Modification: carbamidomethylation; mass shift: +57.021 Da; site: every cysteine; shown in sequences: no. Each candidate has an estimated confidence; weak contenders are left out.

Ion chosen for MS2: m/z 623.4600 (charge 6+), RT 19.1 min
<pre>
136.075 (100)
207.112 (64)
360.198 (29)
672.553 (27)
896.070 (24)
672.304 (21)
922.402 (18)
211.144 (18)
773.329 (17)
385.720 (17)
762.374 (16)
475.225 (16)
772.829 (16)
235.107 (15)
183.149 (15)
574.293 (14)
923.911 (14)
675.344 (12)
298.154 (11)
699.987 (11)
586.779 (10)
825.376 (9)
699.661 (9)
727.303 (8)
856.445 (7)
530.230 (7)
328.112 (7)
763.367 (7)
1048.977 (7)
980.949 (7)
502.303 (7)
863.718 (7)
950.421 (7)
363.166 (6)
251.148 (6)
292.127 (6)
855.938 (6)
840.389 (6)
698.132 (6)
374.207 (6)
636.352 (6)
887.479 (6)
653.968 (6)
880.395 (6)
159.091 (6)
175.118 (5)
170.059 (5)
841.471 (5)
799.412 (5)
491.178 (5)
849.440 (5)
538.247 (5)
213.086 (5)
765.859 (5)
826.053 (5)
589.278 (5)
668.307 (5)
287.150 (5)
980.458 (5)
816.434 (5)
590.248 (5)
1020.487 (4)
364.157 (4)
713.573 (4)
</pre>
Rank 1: AYQWKPLYPDDYVHISSKPCDLHCSTVDGQR (confidence 99%)
Modifications: only the fixed ones | Monoisotopic mass: 3734.7246 Da | Precursor mass error: -2.2 ppm | Explained intensity: 73% | Bond coverage: 21 of 30 | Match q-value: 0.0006 | Measured neutral mass: 3734.716 Da | Residues the ladder does not order: A1-Y2, W4-K5, P6-L7, D11-V13, S17-K18, P19-D21, G29-Q30
Assignments: [(136.08, "immonium Y"), (159.09, "immonium W"), (175.12, "y1"), (183.15, "int PL-CO"), (207.11, "a2"), (211.14, "int PL"), (213.09, "int PD"), (235.11, "b2"), (251.15, "int HI"), (292.13, "int YQ"), (328.11, "int PDD"), (360.20, "y3"), (363.17, "b3"), (374.21, "int PLY"), (475.23, "y4"), (491.18, "int YPDD"), (502.30, "int KPLY"), (530.23, "y9^2+"), (574.29, "y5"), (586.78, "y10^2+"), (590.25, "int PDDYV"), (653.97, "y17^3+"), (675.34, "y6"), (699.66, "y18^3+"), (727.30, "int PDDYVH"), (762.37, "y7"), (772.83, "y13^2+"), (773.33, "y13^2+ isotope"), (825.38, "y21^3+"), (863.72, "y22^3+"), (880.40, "y15^2+"), (887.48, "b7"), (896.07, "y23^3+"), (922.40, "y8"), (923.91, "y16^2+"), (950.42, "y24^3+"), (980.46, "y17^2+"), (1020.49, "y26^3+"), (1048.98, "y18^2+")]

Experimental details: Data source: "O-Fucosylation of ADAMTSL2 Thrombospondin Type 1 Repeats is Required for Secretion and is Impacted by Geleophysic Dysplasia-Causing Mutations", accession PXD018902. The sample was obtained from Mus musculus. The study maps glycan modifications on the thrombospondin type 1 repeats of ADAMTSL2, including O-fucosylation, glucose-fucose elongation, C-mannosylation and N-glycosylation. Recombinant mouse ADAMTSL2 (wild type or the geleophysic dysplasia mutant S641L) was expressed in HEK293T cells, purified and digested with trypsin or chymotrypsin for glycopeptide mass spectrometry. Conditions of this sample: strain: HEK293T (expression host); material: purified recombinant ADAMTSL2-Myc-6xHis protein. The sample was digested using trypsin. How were the spectra acquired? On Q Exactive, using HCD.